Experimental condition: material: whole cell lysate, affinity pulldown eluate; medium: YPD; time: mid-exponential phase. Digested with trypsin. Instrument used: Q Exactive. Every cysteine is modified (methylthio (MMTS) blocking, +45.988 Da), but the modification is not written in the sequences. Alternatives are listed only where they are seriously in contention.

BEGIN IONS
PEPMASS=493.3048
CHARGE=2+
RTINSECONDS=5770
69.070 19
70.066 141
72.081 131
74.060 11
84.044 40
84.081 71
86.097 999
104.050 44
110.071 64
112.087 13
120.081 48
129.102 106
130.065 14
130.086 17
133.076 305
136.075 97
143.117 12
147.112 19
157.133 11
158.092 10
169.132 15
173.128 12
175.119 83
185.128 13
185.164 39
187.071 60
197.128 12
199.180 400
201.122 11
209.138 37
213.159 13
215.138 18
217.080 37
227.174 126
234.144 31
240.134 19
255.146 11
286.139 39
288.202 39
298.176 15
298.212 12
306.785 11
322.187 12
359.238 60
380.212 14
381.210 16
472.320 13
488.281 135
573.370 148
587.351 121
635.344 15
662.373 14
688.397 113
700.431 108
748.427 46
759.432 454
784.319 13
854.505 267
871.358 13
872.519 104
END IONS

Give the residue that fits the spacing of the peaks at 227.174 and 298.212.
The gap amounts to 71.038; the matching residue is alanine (A) at residue mass 71.037.

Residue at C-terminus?
R (arginine).

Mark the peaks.
175.119 -> y1, 359.238 -> y3, 472.320 -> y4, 573.370 -> y5, 688.397 -> y6, 759.432 -> y7, 872.519 -> y8, 227.174 -> b2, 298.212 -> b3, 158.092 -> y1-NH3, 854.505 -> y8-H2O, 199.180 -> a2, 157.133 -> int. LA-CO, 185.128 -> int. LA, 197.128 -> int. TL-H2O, 215.138 -> int. TL, 217.080 -> int. DT, 74.060 -> T immonium, 86.097 -> L/I immonium, 112.087 -> R-NH3 immonium

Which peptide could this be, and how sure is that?
ILADTLIAR
Reliability: near certain, 99%
Further peaks fit a co-eluting peptide: EGVLVEALR, charge 2, m/z 493.29; its peaks: 187.071 -> b2, 286.139 -> b3, 288.202 -> y2, 488.281 -> y4, 587.351 -> y5, 700.431 -> y6